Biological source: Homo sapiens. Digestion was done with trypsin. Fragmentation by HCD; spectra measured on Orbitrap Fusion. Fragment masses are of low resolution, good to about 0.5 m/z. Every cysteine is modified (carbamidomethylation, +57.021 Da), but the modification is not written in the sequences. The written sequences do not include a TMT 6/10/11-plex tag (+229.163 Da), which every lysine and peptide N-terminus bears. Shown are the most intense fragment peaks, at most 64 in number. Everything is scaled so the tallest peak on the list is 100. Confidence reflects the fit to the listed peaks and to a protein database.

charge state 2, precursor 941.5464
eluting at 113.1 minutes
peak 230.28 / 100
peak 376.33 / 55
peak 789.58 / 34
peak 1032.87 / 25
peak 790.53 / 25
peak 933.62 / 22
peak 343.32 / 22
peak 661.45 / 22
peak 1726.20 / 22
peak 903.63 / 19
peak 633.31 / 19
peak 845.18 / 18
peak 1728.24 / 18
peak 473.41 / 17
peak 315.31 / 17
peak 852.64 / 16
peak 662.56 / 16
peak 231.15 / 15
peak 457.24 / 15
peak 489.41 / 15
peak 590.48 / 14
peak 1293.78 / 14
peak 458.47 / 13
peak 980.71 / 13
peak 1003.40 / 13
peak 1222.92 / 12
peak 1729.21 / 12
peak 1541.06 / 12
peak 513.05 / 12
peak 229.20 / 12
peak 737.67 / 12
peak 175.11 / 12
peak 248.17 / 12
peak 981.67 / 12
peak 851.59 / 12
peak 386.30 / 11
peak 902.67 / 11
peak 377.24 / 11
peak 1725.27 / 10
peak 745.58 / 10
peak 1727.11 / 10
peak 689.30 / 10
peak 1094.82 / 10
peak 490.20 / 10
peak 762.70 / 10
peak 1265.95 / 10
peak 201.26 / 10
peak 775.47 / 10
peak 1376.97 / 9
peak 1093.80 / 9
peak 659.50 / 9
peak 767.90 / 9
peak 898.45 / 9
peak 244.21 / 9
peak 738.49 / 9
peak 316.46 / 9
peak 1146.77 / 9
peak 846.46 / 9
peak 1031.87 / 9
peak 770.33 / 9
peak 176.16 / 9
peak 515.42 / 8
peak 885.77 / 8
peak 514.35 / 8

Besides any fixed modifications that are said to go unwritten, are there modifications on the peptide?
None to report.

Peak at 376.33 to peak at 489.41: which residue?
The residue matching the gap of 113.08 is leucine or isoleucine (L/I), residue mass 113.08.

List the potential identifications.
1. LNGFQLENFTLK | 99%

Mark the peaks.
y1 at 376.33, y2 at 489.41, y3 at 590.48, y4 at 737.67, y5 at 851.59, y6 at 980.71, y7 at 1093.80, b1 at 343.32, b2 at 457.24, b3 at 514.35, b4 at 661.45, b5 at 789.58, b6 at 902.67, a1 at 315.31, y1 iso1 at 377.24

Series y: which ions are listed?
y1, y2, y3, y4, y5, y6 and y7.